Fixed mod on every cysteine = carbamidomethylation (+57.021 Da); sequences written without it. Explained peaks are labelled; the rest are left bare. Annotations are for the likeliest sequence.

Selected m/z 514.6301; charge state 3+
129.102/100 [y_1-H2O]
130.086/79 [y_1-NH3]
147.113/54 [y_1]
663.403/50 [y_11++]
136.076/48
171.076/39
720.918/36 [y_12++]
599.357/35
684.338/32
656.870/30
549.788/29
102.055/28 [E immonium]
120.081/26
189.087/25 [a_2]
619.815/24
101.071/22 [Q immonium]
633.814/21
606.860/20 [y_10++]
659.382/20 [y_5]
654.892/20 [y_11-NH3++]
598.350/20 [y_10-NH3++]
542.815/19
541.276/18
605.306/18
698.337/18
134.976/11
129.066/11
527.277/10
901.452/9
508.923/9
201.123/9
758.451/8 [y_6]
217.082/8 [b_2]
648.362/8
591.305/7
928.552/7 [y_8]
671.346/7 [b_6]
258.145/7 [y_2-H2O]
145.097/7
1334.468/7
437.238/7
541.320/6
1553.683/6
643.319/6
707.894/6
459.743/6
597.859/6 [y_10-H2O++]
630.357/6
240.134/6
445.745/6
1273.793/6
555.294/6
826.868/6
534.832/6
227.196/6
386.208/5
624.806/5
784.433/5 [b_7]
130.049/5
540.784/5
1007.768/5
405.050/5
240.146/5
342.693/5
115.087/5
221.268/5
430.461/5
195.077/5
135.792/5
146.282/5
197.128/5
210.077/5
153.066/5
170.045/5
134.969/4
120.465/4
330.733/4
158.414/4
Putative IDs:
1) TDIQRGLVLRNEK [99%]
Modifications: none
Monoisotopic mass: 1540.8685 Da
Share of listed intensity explained: 45%
Protein: ATP-dependent 6-phosphofructokinase, liver type (Pfkl, P12382)
Position in protein: 617-629

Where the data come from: This sample is of Mus musculus origin. Recorded for this sample: fraction: SAX fraction pH 11. Proteins were subjected to digestion with trypsin. Spectra were acquired by HCD fragmentation.